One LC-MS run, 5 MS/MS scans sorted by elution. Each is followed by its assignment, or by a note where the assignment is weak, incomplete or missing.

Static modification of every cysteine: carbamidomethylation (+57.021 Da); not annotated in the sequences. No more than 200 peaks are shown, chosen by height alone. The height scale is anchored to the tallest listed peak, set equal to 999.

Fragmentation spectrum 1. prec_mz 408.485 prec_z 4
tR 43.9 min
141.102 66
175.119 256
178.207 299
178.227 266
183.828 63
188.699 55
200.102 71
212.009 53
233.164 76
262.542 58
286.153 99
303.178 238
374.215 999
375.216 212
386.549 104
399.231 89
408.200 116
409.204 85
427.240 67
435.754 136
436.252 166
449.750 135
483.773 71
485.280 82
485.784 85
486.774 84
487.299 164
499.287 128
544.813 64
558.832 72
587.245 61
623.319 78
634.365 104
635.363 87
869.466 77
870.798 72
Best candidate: K(gg)FSGKHVVFIAQR [0.75]; alternatively KFSGK(gg)HVVFIAQR [0.20]
The fragments leave the site open.
Measured neutral mass: 1629.911 Da
What each peak is (best match): [(175.119, "y1 +R"), (303.178, "y2 +Q"), (374.215, "y3 +A"), (487.299, "y4 +I"), (634.365, "y5 +F"), (485.280, "y8^2 +HVV"), (449.750, "b7^2"), (499.287, "b8^2 +V"), (286.153, "y2-NH3"), (200.102, "internal AQ"), (375.216, "y3+i"), (485.784, "y8^2+i"), (635.363, "y5+i")]

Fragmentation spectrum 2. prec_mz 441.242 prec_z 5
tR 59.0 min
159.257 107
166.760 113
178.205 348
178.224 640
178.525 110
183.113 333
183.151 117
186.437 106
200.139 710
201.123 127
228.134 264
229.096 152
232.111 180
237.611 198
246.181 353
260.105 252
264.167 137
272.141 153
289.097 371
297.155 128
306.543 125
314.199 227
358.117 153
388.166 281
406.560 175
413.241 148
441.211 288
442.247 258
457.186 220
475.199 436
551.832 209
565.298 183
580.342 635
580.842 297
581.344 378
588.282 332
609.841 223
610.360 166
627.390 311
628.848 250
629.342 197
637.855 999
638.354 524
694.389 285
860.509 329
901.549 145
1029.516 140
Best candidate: VCQSLINLDGK(gg)LHQHVVK [0.99]
Cleavages seen: 11 of 17
Measured neutral mass: 2201.174 Da
Order not fixed by the main ion series: V1-C2, I6-N7, L12-H13, Q14-V16, V17-K18
What each peak is: [(246.181, "y2 +VK"), (610.360, "y5 +QHV"), (860.509, "y7 +LH"), (551.832, "y8^2 +K(gg)"), (580.342, "y9^2 +G"), (637.855, "y10^2 +D"), (694.389, "y11^2 +L"), (260.105, "b2 +VC"), (388.166, "b3 +Q"), (475.199, "b4 +S"), (588.282, "b5 +L"), (628.848, "y10-H2O^2"), (629.342, "y10-NH3^2"), (457.186, "b4-H2O"), (232.111, "a2"), (183.113, "internal SL-H2O"), (200.139, "internal IN-CO"), (201.123, "internal SL"), (228.134, "internal IN"), (289.097, "internal CQ"), (580.842, "y9^2+i"), (581.344, "y9^2+2i"), (638.354, "y10^2+i")]

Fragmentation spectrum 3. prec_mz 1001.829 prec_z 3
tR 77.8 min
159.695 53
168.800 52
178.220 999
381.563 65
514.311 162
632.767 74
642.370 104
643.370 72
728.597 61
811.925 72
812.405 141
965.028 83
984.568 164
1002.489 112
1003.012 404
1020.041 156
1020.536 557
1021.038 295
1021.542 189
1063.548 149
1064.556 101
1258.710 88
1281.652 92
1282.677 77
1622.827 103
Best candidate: NASGQSWFSPPASPFGQSSVQTIQPK(gg)R [0.60]; alternatively something else [0.40]
Measured neutral mass: 3002.465 Da
What each peak is: [(514.311, "y3 +PK(gg)R"), (642.370, "y4 +Q"), (984.568, "y7 +QTI"), (1020.041, "y18^2"), (1063.548, "y19^2 +S"), (643.370, "y4+i")]

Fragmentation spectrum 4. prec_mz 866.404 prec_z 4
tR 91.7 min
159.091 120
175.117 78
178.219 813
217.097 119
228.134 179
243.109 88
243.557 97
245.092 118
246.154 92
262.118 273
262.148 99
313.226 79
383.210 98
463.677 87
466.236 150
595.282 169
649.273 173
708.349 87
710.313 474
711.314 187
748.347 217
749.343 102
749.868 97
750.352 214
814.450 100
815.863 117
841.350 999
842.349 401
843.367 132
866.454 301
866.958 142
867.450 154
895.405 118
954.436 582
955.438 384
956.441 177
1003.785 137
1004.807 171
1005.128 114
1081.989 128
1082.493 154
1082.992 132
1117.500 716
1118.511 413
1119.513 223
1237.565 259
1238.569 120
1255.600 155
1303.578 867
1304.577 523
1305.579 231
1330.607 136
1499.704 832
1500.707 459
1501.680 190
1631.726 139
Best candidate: FNQTYQLAHGTAEEK(gg)MPVWYIMDEFGSR [0.90]
Cleavages seen: 12 of 27
Measured neutral mass: 3461.587 Da
Order not fixed by the main ion series: F1-N2, Q3-K15, P17-V18, F25-G26
What each peak is: [(175.117, "y1 +R"), (262.148, "y2 +S"), (466.236, "y4 +FG"), (595.282, "y5 +E"), (710.313, "y6 +D"), (841.350, "y7 +M"), (954.436, "y8 +I"), (1117.500, "y9 +Y"), (1303.578, "y10 +W"), (1499.704, "y12 +PV"), (750.352, "y12^2"), (815.863, "y13^2 +M"), (262.118, "b2 +FN"), (245.092, "b2-NH3"), (243.109, "internal NQ"), (383.210, "internal PVW"), (159.091, "Imm-W"), (711.314, "y6+i"), (842.349, "y7+i"), (955.438, "y8+i"), (956.441, "y8+2i"), (1118.511, "y9+i"), (1119.513, "y9+2i"), (1304.577, "y10+i"), (1305.579, "y10+2i"), (1500.707, "y12+i")]

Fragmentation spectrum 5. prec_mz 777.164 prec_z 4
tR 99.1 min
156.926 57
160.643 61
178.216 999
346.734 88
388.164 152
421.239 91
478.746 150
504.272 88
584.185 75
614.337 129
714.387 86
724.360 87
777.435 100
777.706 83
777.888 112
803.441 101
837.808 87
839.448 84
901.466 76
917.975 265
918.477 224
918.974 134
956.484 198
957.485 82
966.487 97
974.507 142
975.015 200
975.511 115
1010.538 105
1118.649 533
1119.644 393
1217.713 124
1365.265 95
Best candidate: CNLLLSSVSIALGNTGCQVPLFVQIHHK [0.90]
Cleavages seen: 7 of 27
Measured neutral mass: 3104.627 Da
Order not fixed by the main ion series: C1-L3, S6-S9, I10-L12, G13-Q18, P20-I25, H26-K28
What each peak is: [(421.239, "y3 +HHK"), (1118.649, "y9"), (1217.713, "y10 +V"), (917.975, "y16^2"), (388.164, "b3 +CNL"), (614.337, "b5 +LL"), (974.507, "b9"), (956.484, "b9-H2O"), (918.477, "y16^2+i"), (918.974, "y16^2+2i"), (957.485, "b9-H2O+i"), (975.511, "b9+i"), (1119.644, "y9+i")]

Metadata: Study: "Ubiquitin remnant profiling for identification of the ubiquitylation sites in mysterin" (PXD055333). The biological source of the sample is Homo sapiens. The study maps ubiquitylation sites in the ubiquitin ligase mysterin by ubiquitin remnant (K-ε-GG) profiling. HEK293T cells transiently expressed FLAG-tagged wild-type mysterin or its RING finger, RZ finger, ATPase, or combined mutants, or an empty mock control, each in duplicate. HEK293T lysates trypsin-digested; K-ε-GG ubiquitin remnant peptides enriched (PTMScan kit); EASY-nLC 1200 C18 120-min gradient; Orbitrap Fusion Lumos DDA, HCD 30%. Recorded for this sample: strain: HEK293T; material: cells; genotype: mysterin RING finger mutant (H4014N) overexpression; extract: K-ε-GG ubiquitin remnant peptide enrichment. The digest was prepared with trypsin. Instrument and fragmentation method: Orbitrap Fusion Lumos, HCD.